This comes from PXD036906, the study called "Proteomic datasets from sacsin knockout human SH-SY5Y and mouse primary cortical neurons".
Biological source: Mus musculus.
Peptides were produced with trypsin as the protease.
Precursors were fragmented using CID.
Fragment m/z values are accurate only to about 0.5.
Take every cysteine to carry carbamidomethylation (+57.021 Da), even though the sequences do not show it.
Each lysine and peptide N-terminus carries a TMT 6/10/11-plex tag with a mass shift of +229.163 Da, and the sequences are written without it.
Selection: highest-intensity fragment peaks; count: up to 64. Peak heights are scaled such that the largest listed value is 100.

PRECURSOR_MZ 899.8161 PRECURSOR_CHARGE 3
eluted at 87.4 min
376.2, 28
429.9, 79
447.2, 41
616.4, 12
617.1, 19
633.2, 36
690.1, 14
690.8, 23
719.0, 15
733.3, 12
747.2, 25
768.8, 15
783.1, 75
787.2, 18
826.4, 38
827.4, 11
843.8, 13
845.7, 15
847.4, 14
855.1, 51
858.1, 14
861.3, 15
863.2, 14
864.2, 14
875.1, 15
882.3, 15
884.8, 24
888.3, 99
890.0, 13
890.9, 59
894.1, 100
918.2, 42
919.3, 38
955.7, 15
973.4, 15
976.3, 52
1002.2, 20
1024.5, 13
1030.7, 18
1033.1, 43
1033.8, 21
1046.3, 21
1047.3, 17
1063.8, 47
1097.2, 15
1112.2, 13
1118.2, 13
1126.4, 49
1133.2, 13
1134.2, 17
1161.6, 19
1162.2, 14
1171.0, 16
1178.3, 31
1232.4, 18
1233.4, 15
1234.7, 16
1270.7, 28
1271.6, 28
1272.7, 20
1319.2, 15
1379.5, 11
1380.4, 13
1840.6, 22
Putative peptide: LFRPDNFIFGQSGAGNNWAK, probability 0.99
Elemental formula: C119[13C]8H187N31[15N]2O32 | Mass error: +1.3 ppm | Share of listed intensity explained: 49% | Backbone bonds with an ion: 15 of 19 | Source protein: Tubulin beta-3 chain (Tubb3, Q9ERD7) | Location: 84-103 | Taxon: Mus musculus | Stretches of unproven order: F2-D5, F7-I8
Ion assignments:
376.2, 28 = y1
429.9, 79 = b5++
447.2, 41 = y2
616.4, 12 = unknown
617.1, 19 = unknown
633.2, 36 = y3
690.1, 14 = b9++
690.8, 23 = unknown
719.0, 15 = b10++
733.3, 12 = y12++
747.2, 25 = y4
768.8, 15 = unknown
783.1, 75 = b11++
787.2, 18 = unknown
826.4, 38 = b12++
827.4, 11 = unknown
843.8, 13 = unknown
845.7, 15 = unknown
847.4, 14 = unknown
855.1, 51 = b13++
858.1, 14 = unknown
861.3, 15 = y5
863.2, 14 = y14++
864.2, 14 = unknown
875.1, 15 = unknown
882.3, 15 = unknown
884.8, 24 = unknown
888.3, 99 = unknown
890.0, 13 = unknown
890.9, 59 = b14++
894.1, 100 = unknown
918.2, 42 = y6
919.3, 38 = unknown
955.7, 15 = unknown
973.4, 15 = unknown
976.3, 52 = b16++
1002.2, 20 = unknown
1024.5, 13 = unknown
1030.7, 18 = unknown
1033.1, 43 = b17++
1033.8, 21 = unknown
1046.3, 21 = y8
1047.3, 17 = y8 13C
1063.8, 47 = unknown
1097.2, 15 = unknown
1112.2, 13 = unknown
1118.2, 13 = unknown
1126.4, 49 = b18++
1133.2, 13 = y9
1134.2, 17 = unknown
1161.6, 19 = b19++
1162.2, 14 = unknown
1171.0, 16 = unknown
1178.3, 31 = y19++
1232.4, 18 = b8
1233.4, 15 = b8 13C
1234.7, 16 = unknown
1270.7, 28 = unknown
1271.6, 28 = unknown
1272.7, 20 = unknown
1319.2, 15 = unknown
1379.5, 11 = b9
1380.4, 13 = unknown
1840.6, 22 = unknown